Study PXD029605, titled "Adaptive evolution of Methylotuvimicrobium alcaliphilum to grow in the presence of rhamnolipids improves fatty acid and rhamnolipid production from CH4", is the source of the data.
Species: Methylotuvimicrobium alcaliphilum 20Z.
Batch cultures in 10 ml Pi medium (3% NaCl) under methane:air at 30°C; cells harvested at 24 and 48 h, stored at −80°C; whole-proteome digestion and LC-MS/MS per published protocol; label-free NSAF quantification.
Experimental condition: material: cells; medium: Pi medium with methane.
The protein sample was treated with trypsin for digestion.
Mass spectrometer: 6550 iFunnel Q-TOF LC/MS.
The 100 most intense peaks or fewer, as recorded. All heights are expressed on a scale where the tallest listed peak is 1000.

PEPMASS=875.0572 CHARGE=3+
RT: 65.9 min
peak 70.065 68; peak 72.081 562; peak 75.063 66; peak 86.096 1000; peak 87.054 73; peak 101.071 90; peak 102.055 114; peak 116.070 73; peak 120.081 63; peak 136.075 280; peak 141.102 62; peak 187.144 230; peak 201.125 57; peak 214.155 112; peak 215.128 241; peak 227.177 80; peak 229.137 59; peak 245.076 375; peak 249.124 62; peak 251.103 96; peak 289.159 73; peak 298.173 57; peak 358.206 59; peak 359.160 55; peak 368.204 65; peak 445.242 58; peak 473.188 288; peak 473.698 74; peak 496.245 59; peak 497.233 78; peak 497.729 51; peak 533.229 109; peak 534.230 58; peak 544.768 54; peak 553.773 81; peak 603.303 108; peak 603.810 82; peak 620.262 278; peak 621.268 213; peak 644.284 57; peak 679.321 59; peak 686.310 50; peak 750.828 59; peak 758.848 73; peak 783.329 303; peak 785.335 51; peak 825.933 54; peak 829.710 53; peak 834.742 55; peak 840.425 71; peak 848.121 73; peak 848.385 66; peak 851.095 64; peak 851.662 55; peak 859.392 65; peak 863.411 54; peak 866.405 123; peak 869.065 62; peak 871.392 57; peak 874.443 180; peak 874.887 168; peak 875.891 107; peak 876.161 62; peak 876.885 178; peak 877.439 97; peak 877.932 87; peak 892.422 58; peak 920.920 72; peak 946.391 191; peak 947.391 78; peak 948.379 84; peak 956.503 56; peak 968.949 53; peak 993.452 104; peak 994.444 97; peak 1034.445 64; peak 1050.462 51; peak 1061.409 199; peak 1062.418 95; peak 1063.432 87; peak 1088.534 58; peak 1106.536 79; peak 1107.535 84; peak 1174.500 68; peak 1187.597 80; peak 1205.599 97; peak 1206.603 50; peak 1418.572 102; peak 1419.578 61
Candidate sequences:
1) TLTFTDGEQLVDELDYYSDENR: firm, 99%
Chemical formula: C113H167N27O45
Matched intensity: 60%
Protein match: MxaD-like protein, involved in methanol oxidation (mxaD, G4SV18)
Protein positions: 74-95
Order not fixed by the main ion series: T1-D6, G7-Q9, D12-E13, D19-E20, N21-R22
Fragment matches: imm V at 72.081 | imm L/I at 86.096 | imm N at 87.054 | imm Q at 101.071 | imm E at 102.055 | imm F at 120.081 | imm Y at 136.075 | a2 at 187.144 | int. DE at 245.076 | int. TF at 249.124 | int. YS at 251.103 | y2 at 289.159 | b3-H2O at 298.173 | b4-H2O at 445.242 | int. DELD at 473.188 | y7²⁺ at 473.698 | y4 at 533.229 | y4 iso1 at 534.230 | y5 at 620.262 | y5 iso1 at 621.268 | b6 at 679.321 | y6 at 783.329 | parent-H2O³⁺ at 869.065 | y14-NH3²⁺ at 871.392 | y7 at 946.391 | y7 iso1 at 947.391 | b9 at 993.452 | y8 at 1061.409 | y8 iso1 at 1062.418 | b10-H2O at 1088.534 | b10 at 1106.536 | b10 iso1 at 1107.535 | y9 at 1174.500 | b11-H2O at 1187.597 | b11 at 1205.599 | b11 iso1 at 1206.603 | y11 at 1418.572 | y11 iso1 at 1419.578